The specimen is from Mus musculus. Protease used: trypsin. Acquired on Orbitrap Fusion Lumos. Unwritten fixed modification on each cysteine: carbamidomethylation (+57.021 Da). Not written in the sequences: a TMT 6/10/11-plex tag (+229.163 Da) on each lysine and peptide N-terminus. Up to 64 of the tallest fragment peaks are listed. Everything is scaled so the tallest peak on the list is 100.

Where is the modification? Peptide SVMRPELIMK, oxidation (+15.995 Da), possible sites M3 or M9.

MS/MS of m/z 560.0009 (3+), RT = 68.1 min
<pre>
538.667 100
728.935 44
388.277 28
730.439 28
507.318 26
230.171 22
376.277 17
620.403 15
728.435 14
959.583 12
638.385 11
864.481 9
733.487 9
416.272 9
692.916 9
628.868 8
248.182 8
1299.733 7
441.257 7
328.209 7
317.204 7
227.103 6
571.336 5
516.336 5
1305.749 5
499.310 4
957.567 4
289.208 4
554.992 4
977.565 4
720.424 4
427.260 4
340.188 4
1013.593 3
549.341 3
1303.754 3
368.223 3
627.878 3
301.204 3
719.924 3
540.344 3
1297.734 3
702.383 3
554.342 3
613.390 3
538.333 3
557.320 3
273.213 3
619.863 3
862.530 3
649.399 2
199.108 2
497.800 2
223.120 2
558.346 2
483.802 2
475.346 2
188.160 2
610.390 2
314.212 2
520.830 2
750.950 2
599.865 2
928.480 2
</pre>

The modification is on M3: SVM(ox)RPELIMK. y2 at 507.318, y3 at 620.403 and y6 at 959.583 can be matched with the modification on M3, but not with it on M9.

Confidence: 0.99
Assignments: 376.277 [y1 +K], 507.318 [y2 +M], 620.403 [y3 +I], 733.487 [y4 +L], 862.530 [y5 +E], 959.583 [y6 +P], 558.346 [y7++ +R], 317.204 [b1 +S], 416.272 [b2 +V], 549.341 [y7-H2O++], 499.310 [b3-CH4SO], 702.383 [b4-NH3], 928.480 [b6-NH3], 289.208 [a1], 388.277 [a2], 538.667 [precursor-CH4SO+++], 340.188 [internal-PEL], 230.171 [whole tag]